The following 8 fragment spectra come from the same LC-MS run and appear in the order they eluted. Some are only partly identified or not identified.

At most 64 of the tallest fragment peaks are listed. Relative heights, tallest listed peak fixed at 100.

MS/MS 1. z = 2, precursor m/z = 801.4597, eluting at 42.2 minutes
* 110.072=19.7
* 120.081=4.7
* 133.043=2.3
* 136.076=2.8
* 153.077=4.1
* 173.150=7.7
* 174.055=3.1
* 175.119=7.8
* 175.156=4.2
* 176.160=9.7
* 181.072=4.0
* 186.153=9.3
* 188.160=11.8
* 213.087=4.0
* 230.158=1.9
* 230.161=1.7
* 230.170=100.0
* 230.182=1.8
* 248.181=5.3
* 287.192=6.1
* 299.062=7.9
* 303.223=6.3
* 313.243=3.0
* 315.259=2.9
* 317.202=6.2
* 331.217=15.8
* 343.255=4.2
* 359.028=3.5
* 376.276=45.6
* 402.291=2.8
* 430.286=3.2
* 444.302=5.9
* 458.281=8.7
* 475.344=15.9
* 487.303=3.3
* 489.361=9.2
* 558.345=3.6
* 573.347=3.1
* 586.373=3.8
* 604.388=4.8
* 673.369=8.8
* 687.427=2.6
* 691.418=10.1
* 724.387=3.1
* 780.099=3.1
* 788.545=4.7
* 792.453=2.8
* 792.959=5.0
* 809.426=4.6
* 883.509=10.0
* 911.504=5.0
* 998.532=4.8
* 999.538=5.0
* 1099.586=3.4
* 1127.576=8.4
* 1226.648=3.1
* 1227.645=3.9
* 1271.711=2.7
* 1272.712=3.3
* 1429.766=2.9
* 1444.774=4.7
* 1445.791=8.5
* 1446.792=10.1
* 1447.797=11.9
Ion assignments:
376.28 → y1+
475.34 → y2+
604.39 → y3+
691.42 → y4+
1271.71 → y9+
331.22 → b1+
444.30 → b2+
573.35 → b3+
911.50 → b6+
998.53 → b7+
1127.58 → b8+
1226.65 → b9+
586.37 → y3-H2O+
303.22 → a1+
883.51 → a6+
1099.59 → a8+
792.45 → parent-H2O++
230.17 → tag ion
792.96 → parent-H2O++ iso1
999.54 → b7+ iso1
1227.65 → b9+ iso1
1272.71 → y9+ iso1
Likeliest peptide: (+229.16)-TLED(-18.01)QLSEVK(+229.16)
Match confidence: 0.85
Monoisotopic mass: 1600.9078 Da
Mass error: -1.8 ppm

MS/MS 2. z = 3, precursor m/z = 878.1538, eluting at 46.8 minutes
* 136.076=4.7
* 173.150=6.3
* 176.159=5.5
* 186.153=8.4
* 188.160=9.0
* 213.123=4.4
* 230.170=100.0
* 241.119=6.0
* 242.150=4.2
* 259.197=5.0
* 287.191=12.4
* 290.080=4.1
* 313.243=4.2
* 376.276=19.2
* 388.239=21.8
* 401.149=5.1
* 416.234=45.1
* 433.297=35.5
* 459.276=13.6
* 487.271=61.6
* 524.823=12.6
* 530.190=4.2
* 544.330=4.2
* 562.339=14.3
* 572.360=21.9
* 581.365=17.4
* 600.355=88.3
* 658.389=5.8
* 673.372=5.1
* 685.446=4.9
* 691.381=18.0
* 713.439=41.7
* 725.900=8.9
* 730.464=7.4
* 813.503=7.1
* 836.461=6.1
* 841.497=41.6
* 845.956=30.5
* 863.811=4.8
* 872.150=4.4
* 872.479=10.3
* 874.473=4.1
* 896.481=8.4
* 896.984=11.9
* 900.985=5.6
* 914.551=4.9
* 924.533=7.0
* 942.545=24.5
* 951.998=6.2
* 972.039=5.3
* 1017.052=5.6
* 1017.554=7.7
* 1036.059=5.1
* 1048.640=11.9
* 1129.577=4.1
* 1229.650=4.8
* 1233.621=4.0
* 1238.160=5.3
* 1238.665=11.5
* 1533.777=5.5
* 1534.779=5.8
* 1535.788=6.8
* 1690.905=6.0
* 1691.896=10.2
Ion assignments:
376.28 → y1+
433.30 → y2+
562.34 → y3+
691.38 → y4+
1048.64 → y5+
524.82 → y5++
581.37 → y6++
725.90 → y8++
1690.91 → y10+
845.96 → y10++
896.48 → y11++
1017.05 → y13++
287.19 → b1+
416.23 → b2+
487.27 → b3+
600.36 → b4+
713.44 → b5+
841.50 → b6+
942.55 → b7+
1036.06 → b14++
544.33 → y3-H2O+
673.37 → y4-H2O+
572.36 → y6-H2O++
952.00 → y12-NH3++
924.53 → b7-H2O+
259.20 → a1+
388.24 → a2+
459.28 → a3+
685.45 → a5+
813.50 → a6+
914.55 → a7+
872.15 → parent-H2O+++
872.48 → parent-NH3+++
213.12 → internal PE(+14.02)-CO
241.12 → internal PE(+14.02)
242.15 → internal LQ
290.08 → internal C(+57.02)E
401.15 → internal PE(+14.02)C(+57.02)
530.19 → internal PE(+14.02)C(+57.02)E
230.17 → tag ion
896.98 → y11++ iso1
1017.55 → y13++ iso1
1691.90 → y10+ iso1
Likeliest peptide: (+229.16)-GEALLQTPE(+14.02)C(+57.02)EIK(+229.16)EEGK(+229.16)
Match confidence: 0.80
Alternatives: (+229.16)-GEALLQTPEC(+57.02)E(+14.02)IK(+229.16)EEGK(+229.16), 0.05
The peaks do not settle the modification site.

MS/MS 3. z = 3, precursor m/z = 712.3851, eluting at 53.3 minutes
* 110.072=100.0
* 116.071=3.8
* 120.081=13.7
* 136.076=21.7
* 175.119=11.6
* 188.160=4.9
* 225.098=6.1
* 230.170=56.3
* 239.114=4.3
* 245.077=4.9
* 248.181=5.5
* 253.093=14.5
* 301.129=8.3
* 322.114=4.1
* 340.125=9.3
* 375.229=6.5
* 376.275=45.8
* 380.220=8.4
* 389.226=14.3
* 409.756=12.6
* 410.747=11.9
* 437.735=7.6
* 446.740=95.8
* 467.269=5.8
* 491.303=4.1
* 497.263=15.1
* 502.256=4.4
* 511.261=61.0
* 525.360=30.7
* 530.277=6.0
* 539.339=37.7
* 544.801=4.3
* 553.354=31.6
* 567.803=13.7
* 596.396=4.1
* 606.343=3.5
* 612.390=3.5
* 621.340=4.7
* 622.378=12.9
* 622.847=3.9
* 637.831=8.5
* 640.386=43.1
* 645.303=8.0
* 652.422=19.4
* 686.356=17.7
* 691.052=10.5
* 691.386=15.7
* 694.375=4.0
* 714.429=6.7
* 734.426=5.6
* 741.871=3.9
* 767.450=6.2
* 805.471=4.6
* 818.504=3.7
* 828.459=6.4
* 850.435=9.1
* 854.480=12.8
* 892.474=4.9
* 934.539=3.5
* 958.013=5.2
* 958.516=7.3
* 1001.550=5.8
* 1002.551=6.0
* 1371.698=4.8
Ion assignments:
376.28 → y1+
539.34 → y2+
652.42 → y3+
767.45 → y4+
854.48 → y5+
1001.55 → y6+
553.35 → b3+
640.39 → b4+
389.23 → b5++
892.47 → b6+
446.74 → b6++
511.26 → b7++
567.80 → b8++
622.38 → b4-H2O+
380.22 → b5-H2O++
437.74 → b6-H2O++
502.26 → b7-H2O++
525.36 → a3+
612.39 → a4+
225.10 → internal SH
245.08 → internal DE
253.09 → internal HD
322.11 → internal SHD-H2O
340.13 → internal SHD
110.07 → H immonium
120.08 → F immonium
136.08 → Y immonium
230.17 → tag ion
1002.55 → y6+ iso1
Likeliest peptide: (+229.16)-D(-18.01)LISHDELFSDIYK(+229.16)
Match confidence: 0.85
Monoisotopic mass: 2134.1352 Da
Mass error: -0.8 ppm

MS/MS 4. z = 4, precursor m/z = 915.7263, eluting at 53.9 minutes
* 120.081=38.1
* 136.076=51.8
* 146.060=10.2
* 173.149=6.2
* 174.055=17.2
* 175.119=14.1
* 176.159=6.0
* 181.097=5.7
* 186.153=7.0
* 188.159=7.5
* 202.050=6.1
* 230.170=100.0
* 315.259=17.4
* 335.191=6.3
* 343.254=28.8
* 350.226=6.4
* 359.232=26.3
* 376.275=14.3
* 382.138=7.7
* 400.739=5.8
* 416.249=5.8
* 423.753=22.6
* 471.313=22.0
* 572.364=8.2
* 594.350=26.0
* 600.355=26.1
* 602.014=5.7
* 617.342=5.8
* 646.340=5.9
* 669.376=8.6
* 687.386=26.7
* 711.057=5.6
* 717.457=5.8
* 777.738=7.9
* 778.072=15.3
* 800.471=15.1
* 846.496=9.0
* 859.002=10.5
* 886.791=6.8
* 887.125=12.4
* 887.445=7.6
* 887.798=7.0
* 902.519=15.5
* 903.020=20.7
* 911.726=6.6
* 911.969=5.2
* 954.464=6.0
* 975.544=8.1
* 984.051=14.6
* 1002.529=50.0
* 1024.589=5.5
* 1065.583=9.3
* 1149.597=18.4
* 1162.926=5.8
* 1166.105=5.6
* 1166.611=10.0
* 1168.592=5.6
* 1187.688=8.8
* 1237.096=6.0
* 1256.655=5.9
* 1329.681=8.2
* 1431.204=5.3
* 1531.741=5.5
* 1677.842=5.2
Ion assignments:
175.12 → y1+
717.46 → y4+
359.23 → y4++
846.50 → y5+
423.75 → y5++
975.54 → y6+
1187.69 → y8+
594.35 → y8++
859.00 → y11++
902.52 → y12++
602.01 → y12+++
984.05 → y13++
1065.58 → y14++
1329.68 → y17++
886.79 → y17+++
343.25 → b1+
471.31 → b2+
600.36 → b3+
687.39 → b4+
800.47 → b5+
1002.53 → b7+
1149.60 → b8+
1237.10 → b16++
1166.11 → y15-NH3++
669.38 → b4-H2O+
315.26 → a1+
572.36 → a3+
382.14 → internal YW(+31.99)
617.34 → internal SGK(+229.16)D
120.08 → F immonium
136.08 → Y immonium
230.17 → tag ion
887.13 → y17+++ iso1
903.02 → y12++ iso1
1166.61 → y15-NH3++ iso1
Likeliest peptide: (+229.16)-LQESISDFYW(+31.99)YYSGK(+229.16)DVIEEQGK(+229.16)R
Match confidence: 0.85
Monoisotopic mass: 3658.8764 Da
Mass error: -0.1 ppm

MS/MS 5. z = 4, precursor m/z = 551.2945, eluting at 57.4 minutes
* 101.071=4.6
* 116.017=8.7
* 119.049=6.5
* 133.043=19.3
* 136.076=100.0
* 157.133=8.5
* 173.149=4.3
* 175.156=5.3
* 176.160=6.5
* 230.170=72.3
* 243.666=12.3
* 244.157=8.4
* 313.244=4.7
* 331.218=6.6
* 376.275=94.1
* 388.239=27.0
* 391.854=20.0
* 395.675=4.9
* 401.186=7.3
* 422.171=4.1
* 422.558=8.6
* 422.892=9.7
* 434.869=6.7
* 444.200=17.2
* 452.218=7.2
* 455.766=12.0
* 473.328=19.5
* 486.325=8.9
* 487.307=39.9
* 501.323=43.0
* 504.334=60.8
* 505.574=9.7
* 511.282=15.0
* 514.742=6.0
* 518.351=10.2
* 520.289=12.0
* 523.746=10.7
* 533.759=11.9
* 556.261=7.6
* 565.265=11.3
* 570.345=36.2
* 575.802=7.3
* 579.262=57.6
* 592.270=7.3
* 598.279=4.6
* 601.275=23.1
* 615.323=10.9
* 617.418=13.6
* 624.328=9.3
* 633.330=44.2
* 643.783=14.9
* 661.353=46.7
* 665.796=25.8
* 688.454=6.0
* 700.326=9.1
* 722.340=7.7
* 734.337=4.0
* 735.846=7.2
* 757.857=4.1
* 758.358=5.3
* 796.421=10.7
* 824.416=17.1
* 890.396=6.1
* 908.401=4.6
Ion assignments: nothing assigned
Likeliest peptide: none found

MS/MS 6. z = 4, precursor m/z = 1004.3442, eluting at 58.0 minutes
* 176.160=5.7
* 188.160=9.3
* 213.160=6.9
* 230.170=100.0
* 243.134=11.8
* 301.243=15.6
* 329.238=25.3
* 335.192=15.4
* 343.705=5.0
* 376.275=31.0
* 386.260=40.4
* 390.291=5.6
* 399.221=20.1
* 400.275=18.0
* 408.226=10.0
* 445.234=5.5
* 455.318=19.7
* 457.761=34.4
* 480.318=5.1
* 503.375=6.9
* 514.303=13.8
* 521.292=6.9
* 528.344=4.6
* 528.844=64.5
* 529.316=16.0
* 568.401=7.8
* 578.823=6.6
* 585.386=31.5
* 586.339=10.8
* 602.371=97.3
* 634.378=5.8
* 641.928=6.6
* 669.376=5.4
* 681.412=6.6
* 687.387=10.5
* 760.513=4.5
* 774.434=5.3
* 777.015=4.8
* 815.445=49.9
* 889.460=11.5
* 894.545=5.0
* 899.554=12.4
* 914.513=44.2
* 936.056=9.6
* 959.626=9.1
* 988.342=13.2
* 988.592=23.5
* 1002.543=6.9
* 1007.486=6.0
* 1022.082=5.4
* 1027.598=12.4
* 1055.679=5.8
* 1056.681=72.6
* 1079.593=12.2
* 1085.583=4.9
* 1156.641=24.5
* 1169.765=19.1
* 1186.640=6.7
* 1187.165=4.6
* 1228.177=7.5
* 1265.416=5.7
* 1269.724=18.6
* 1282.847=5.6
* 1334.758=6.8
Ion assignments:
376.28 → y1+
602.37 → y3+
959.63 → y4+
480.32 → y4++
1056.68 → y5+
528.84 → y5++
1169.77 → y6+
585.39 → y6++
1282.85 → y7+
641.93 → y7++
329.24 → b1+
400.28 → b2+
529.32 → b3+
586.34 → b4+
687.39 → b5+
815.45 → b6+
914.51 → b7+
1027.60 → b8+
1156.64 → b9+
1269.72 → b10+
936.06 → b13++
1022.08 → b15++
1079.59 → b16++
669.38 → b5-H2O+
301.24 → a1+
213.16 → internal VL
243.13 → internal LE
455.32 → internal PK(+229.16)
568.40 → internal LPK(+229.16)
681.41 → internal PK(+229.16)PE
774.43 → internal PFK(+229.16)GD
889.46 → internal PFK(+229.16)GDD
230.17 → tag ion
Likeliest peptide: (+229.16)-VAEGTQVLELPFK(+229.16)GDDITM(+15.99)VLILPK(+229.16)PEK(+229.16) selected as M+1
Match confidence: 0.99
Monoisotopic mass: 4012.3346 Da

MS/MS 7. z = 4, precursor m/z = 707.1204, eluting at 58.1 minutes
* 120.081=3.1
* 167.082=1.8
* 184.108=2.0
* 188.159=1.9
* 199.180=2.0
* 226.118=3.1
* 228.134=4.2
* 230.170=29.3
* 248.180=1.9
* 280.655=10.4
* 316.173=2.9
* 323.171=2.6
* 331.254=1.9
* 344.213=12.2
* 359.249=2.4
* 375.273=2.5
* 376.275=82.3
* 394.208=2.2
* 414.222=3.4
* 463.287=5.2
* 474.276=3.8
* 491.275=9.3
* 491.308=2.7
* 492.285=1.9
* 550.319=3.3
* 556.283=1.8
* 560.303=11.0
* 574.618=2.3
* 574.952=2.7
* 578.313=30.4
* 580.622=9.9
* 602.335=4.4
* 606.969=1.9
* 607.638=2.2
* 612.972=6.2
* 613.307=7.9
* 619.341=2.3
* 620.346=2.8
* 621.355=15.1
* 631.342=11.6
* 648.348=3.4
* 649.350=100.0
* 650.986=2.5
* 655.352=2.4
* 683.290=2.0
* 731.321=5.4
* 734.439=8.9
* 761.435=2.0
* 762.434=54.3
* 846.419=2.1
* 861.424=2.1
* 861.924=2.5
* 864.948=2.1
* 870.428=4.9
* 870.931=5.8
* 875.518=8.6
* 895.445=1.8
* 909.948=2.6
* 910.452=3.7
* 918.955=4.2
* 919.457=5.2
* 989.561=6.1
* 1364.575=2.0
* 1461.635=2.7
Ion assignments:
376.28 → y1+
870.43 → y14++
918.96 → y15++
344.21 → b1+
578.31 → b3+
649.35 → b4+
762.43 → b5+
875.52 → b6+
989.56 → b7+
359.25 → y1-NH3+
474.28 → y2-NH3+
861.42 → y14-H2O++
909.95 → y15-H2O++
560.30 → b3-H2O+
631.34 → b4-H2O+
463.29 → a2+
550.32 → a3+
621.36 → a4+
734.44 → a5+
226.12 → internal PQ
228.13 → internal IN
323.17 → internal PPQ
394.21 → internal PPQA
120.08 → F immonium
230.17 → tag ion
861.92 → y14-H2O++ iso1
870.93 → y14++ iso1
910.45 → y15-H2O++ iso1
919.46 → y15++ iso1
Likeliest peptide: (+229.16)-NFSAIINPPQAC(+57.02)ILAIGASEDK(+229.16) plus a calcium ion in place of two protons (+37.947 Da), site not determined
Match confidence: 0.40

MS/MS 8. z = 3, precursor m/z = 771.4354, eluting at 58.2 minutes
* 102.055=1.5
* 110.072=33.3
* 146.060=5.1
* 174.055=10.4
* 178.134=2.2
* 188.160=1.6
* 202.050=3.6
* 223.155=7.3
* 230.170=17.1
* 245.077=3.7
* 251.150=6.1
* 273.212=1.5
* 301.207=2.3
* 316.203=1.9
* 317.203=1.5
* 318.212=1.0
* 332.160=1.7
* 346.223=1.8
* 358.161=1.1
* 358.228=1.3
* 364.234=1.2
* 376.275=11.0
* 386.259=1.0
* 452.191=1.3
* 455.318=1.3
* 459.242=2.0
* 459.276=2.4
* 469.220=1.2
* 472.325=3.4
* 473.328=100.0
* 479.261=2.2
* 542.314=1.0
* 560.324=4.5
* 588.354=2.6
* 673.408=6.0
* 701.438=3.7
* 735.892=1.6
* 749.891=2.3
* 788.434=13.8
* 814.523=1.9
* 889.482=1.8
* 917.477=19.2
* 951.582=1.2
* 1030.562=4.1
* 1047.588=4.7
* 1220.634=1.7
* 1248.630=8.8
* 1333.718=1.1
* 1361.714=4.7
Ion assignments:
376.28 → y1+
473.33 → y2+
588.35 → y3+
701.44 → y4+
814.52 → y5+
951.58 → y6+
301.21 → b1+
358.23 → b2+
459.28 → b3+
560.32 → b4+
673.41 → b5+
788.43 → b6+
917.48 → b7+
1030.56 → b8+
1248.63 → b9+
1361.71 → b10+
749.89 → b11++
455.32 → y2-H2O+
542.31 → b4-H2O+
273.21 → a1+
889.48 → a7+
1220.63 → a9+
1333.72 → a10+
223.16 → internal LH-CO
245.08 → internal DE
251.15 → internal LH
332.16 → internal IW(+31.99)
358.16 → internal LDE
364.23 → internal LHI
469.22 → internal W(+31.99)LH
479.26 → internal HILD
102.06 → E immonium
110.07 → H immonium
230.17 → tag ion
Likeliest peptide: (+229.16)-AGTTLDEIW(+31.99)LHILDPK(+229.16)
Match confidence: 0.90
Monoisotopic mass: 2311.2829 Da
Mass error: +0.6 ppm

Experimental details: organism=Mus musculus. Sample conditions: strain: C57BL/6 background; material: tibialis anterior muscle; health: mixed: healthy and Duchenne muscular dystrophy models; multiplexed genotypes: wild type, mdx, mdx52 (3 mice each); fraction: IEF fraction 50. The protease used was trypsin. Peptides were fragmented with HCD and the spectra were recorded on Q Exactive.